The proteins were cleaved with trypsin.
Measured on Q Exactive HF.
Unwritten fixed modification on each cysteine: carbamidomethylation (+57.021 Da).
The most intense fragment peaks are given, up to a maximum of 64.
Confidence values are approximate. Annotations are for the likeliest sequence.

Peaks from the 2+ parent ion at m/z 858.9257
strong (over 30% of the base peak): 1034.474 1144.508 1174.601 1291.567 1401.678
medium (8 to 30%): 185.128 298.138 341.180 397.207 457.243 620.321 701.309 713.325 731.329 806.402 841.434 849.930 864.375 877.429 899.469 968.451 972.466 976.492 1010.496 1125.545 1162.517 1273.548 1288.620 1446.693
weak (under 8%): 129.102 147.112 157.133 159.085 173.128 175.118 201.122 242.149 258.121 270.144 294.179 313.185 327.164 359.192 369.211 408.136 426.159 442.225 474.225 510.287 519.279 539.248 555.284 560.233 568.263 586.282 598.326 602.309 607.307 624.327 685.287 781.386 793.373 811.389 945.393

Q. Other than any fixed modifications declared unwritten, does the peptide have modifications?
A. No reportable modification.

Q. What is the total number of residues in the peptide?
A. Length: 14 residues.

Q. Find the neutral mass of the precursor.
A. The m/z less the proton mass (1.00728), all multiplied by 2, is 1715.837 Da.

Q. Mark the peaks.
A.
| m/z | ion |
|---|---|
| 1034.474 | y8 |
| 1291.567 | y10 |
| 1144.508 | y9-18 |
| 864.375 | y6 |
| 1273.548 | y10-18 |
| 701.309 | y5 |
| 1162.517 | y9 |
| 457.243 | y3 |
| 185.128 | b2 |
| 586.282 | y4 |
| 408.136 | internal-YDE |
| 294.179 | y2 |
| 793.373 | y13-18(2+) |
| 129.102 | y1-18 |
| 442.225 | internal-ALQE |
| 313.185 | internal-ALQ |
| 157.133 | a2 |
| 147.112 | y1 |

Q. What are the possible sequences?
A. IALQEQGLYDEYFK, probability 0.99